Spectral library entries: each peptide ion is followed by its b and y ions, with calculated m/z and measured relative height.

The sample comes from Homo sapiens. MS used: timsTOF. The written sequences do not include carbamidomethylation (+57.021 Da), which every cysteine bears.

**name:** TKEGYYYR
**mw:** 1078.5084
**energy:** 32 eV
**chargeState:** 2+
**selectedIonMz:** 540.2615
mass       abundance  annotation
--------------------------------
850.373    1.000      y6
721.330    0.425      y5
501.246    0.186      y3
338.182    0.162      y2
359.193    0.127      b3
416.214    0.111      b4
664.309    0.097      y4
742.341    0.081      b6
978.468    0.014      y7
$$$$

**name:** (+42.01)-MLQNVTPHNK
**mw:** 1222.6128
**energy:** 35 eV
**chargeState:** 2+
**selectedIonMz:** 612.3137
mass       abundance  annotation
--------------------------------
937.485    1.000      y8
495.267    0.961      y4
529.244    0.814      b4
596.315    0.791      y5
261.156    0.768      y2
809.426    0.768      y7
695.383    0.760      y6
415.201    0.698      b3
628.312    0.698      b5
287.142    0.644      b2
398.215    0.520      y3
729.360    0.364      b6
963.472    0.349      b8
$$$$

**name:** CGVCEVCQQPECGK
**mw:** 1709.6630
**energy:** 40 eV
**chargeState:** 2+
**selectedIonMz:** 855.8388
mass       abundance  annotation
--------------------------------
317.128    1.000      b3
590.260    0.728      y5
606.201    0.553      b5
705.269    0.535      b6
1006.408   0.456      y8
364.165    0.447      y3
1234.519   0.404      y10
718.319    0.395      y6
846.377    0.395      y7
493.208    0.386      y4
1105.476   0.386      y9
993.359    0.263      b8
$$$$

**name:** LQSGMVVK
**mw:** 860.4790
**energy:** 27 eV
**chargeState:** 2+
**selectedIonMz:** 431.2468
mass       abundance  annotation
--------------------------------
242.150    1.000      b2
476.290    0.453      y4
620.344    0.396      y6
345.250    0.365      y3
533.312    0.316      y5
246.181    0.244      y2
748.402    0.218      y7
616.312    0.191      b6
$$$$

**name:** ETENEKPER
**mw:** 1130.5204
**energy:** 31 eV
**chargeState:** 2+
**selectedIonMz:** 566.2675
mass       abundance  annotation
--------------------------------
603.226    1.000      b5
658.352    0.845      y5
304.162    0.825      y2
529.309    0.742      y4
772.395    0.567      y6
901.437    0.412      y7
401.214    0.124      y3
$$$$

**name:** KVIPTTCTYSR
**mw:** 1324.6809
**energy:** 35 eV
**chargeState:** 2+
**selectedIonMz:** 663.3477
mass       abundance  annotation
--------------------------------
985.441    1.000      y8
341.255    0.656      b3
1098.525   0.312      y9
686.293    0.306      y5
539.355    0.301      b5
888.388    0.199      y7
1197.593   0.177      y10
$$$$

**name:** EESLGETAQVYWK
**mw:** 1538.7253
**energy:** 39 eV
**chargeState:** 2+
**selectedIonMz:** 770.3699
mass       abundance  annotation
--------------------------------
333.192    1.000      y2
723.382    0.452      y5
496.255    0.433      y3
516.230    0.433      b5
645.273    0.395      b6
794.420    0.369      y6
895.467    0.350      y7
1024.510   0.331      y8
1281.647   0.318      y11
1081.531   0.261      y9
1194.615   0.223      y10
1207.548   0.057      b11
$$$$

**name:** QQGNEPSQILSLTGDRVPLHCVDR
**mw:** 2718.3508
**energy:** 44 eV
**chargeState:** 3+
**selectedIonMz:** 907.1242
mass       abundance  annotation
--------------------------------
1146.592   1.000      y20++
990.028    0.903      y17++
812.915    0.850      y14++
498.258    0.841      y8++
1323.659   0.814      y11
769.399    0.788      y13++
712.857    0.734      y12++
314.146    0.646      b3
896.441    0.602      y7
1082.071   0.584      y19++
662.333    0.558      y11++
1232.124   0.531      y22++
686.304    0.372      y5
654.284    0.248      b6
$$$$

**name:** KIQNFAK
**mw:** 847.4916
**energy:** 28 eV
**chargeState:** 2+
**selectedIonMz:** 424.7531
mass       abundance  annotation
--------------------------------
607.320    1.000      y5
484.288    0.534      b4
365.218    0.432      y3
218.150    0.351      y2
631.356    0.311      b5
479.261    0.304      y4
720.404    0.291      y6
$$$$

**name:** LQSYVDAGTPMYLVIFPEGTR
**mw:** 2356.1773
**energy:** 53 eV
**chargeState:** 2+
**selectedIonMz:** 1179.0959
mass       abundance  annotation
--------------------------------
559.283    1.000      y5
819.436    0.771      y7
706.341    0.677      b6
333.188    0.656      y3
918.504    0.615      y8
706.352    0.500      y6
935.447    0.448      b9
1422.745   0.104      y12
$$$$